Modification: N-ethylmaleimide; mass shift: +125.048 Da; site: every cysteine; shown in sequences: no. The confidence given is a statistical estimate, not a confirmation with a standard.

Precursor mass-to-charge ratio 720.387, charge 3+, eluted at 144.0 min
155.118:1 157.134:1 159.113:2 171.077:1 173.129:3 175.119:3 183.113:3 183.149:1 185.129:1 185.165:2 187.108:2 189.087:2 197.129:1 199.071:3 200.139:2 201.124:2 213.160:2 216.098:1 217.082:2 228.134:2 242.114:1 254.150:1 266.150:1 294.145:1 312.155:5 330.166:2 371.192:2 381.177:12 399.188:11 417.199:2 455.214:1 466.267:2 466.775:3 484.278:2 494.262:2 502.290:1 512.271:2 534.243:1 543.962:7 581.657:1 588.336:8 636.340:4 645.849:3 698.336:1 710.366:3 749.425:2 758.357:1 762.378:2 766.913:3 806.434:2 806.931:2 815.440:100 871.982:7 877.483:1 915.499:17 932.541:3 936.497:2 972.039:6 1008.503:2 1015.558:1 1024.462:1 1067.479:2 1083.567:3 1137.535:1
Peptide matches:
* ESLSIPLEDTAAPPVPNRPR (99%)
Calculated monoisotopic mass: 2158.1382 Da; Backbone bonds with an ion: 12 of 19; Protein: Sponge, isoform E (spg, Q9VAS8); Protein's organism: Drosophila melanogaster
Fragment annotation: y1+ (175.119), y8+ (932.541), y8++ (466.775), y9++ (502.290), y11++ (588.336), y12++ (645.849), y13++ (710.366), y14++ (766.913), y15++ (815.440), y16++ (871.982), y17++ (915.499), y18++ (972.039), y19++ (1015.558), b2+ (217.082), b3+ (330.166), b4+ (417.199), y15-H2O++ (806.434), y15-NH3++ (806.931), b2-H2O+ (199.071), b3-H2O+ (312.155), b4-H2O+ (399.188), b5-H2O+ (512.271), a2+ (189.087), internal-SL-CO (173.129), internal-SL-H2O (183.113), internal-PV (197.129), internal-SL (201.124), internal-APP (266.150), internal-PLED (455.214)

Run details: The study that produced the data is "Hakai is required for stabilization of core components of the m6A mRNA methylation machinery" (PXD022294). Sample origin: Drosophila melanogaster. Recorded for this sample: strain: S2R+; material: cells; genotype: control knockdown (lacZ dsRNA). Digestion was done with trypsin. Run on Q Exactive Plus, fragmented with HCD.